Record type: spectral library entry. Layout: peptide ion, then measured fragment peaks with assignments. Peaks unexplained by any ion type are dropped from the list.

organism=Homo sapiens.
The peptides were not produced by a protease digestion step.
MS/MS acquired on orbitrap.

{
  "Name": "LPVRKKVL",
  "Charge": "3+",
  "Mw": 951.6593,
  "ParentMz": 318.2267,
  "peakList": [[70.066, 71, "immonium P"], [84.081, 42, "immonium K-NH3"], [86.097, 521, "immonium L/I"], [132.102, 44, "y1+"], [169.134, 13, "int(PV-CO)"], [197.129, 20, "int(PV)"], [231.170, 22, "y2+"], [609.419, 127, "int(PVRKK)"], [626.436, 17, "y5-NH3+"], [708.491, 261, "int(PVRKKV)"], [742.534, 55, "y6+"], [793.577, 47, "a7+"], [821.571, 95, "b7+"], [839.582, 999, "y7+"]]
}
Est. probability: 85%

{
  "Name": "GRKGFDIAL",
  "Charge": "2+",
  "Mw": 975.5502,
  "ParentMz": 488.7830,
  "peakList": [[86.097, 796, "immonium L/I"], [120.081, 100, "immonium F"], [132.102, 302, "y1+"], [185.129, 55, "y2-H2O+"], [201.124, 86, "int(DI-CO)"], [203.139, 295, "y2+"], [214.130, 17, "b2+"], [229.118, 32, "int(DI)"], [322.169, 57, "b6-H2O++"], [378.713, 18, "b7-H2O++"], [546.316, 50, "b5+"], [643.331, 160, "b6-H2O+"], [661.343, 999, "b6+"], [746.429, 712, "a7+"], [774.427, 474, "b7+"], [817.464, 860, "a8+"], [827.451, 62, "b8-H2O+"], [845.465, 369, "b8+"], [976.558, 214, "precursor+"]]
}
Est. probability: 99%

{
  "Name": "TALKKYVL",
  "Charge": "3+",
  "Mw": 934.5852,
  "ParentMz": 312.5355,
  "peakList": [[72.081, 467, "immonium V"], [74.061, 585, "a1+"], [84.081, 72, "immonium K-NH3"], [86.097, 999, "immonium L/I"], [132.102, 363, "y1+"], [136.076, 72, "immonium Y"], [145.097, 274, "a2+"], [173.092, 98, "b2+"], [325.716, 38, "y5++"], [519.330, 132, "int(KKYV)"], [522.329, 74, "y4+"], [650.424, 171, "y5+"], [763.507, 244, "y6+"], [834.544, 411, "y7+"]]
}
Est. probability: 99%